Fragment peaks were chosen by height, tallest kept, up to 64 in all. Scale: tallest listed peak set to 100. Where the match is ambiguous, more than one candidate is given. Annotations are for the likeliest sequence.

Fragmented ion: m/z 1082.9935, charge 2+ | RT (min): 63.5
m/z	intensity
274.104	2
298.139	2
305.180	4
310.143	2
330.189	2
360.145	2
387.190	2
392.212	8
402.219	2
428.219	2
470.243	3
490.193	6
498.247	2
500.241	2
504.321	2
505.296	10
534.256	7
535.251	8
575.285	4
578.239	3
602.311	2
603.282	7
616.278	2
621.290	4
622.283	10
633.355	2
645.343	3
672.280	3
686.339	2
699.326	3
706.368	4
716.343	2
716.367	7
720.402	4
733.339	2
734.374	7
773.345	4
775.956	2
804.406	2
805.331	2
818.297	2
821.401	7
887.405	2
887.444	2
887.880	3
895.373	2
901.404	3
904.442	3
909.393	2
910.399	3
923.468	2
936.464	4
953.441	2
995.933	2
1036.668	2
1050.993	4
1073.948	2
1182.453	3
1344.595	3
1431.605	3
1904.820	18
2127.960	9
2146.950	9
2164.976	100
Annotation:
int SAD: 274.104
y3: 305.180
int ISAD: 387.190
y4: 392.212
y5: 505.296
b5: 534.256
b6-H2O: 603.282
b6: 621.290
y6: 633.355
b7-H2O: 716.367
b7: 734.374
b8: 821.401
b9-H2O: 904.442
y17^2: 909.393
y9: 936.464
prec-CH4SO^2: 1050.993
y12: 1344.595
y13: 1431.605
y18: 1904.820
prec: 2164.976
Potential peptides: {"FISADSLSTC(cam)M(ox)TDSQLSASK": 0.99}
PTMs: carbamidomethylation on C10 and oxidation on M11 | Monoisotopic mass: 2163.9664 Da | Mass error: +2.8 ppm | Bond coverage: 11 of 19 | Protein: TRP-like ion channel pkd2 (pkd2, Q09917) | Protein's organism: Schizosaccharomyces pombe | Neutral mass: 2163.972 Da | Residues the ladder does not order: F1-I2, A4-D5, T9-M11, T12-S14, A18-K20

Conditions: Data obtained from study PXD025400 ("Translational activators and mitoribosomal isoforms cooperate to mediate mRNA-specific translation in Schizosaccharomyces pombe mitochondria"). This sample is of Schizosaccharomyces pombe 927 origin. Conditions of this sample: material: mitochondria; extract: anti-cMyc immunoprecipitate. The protease here was trypsin. Analysis was carried out on timsTOF Pro.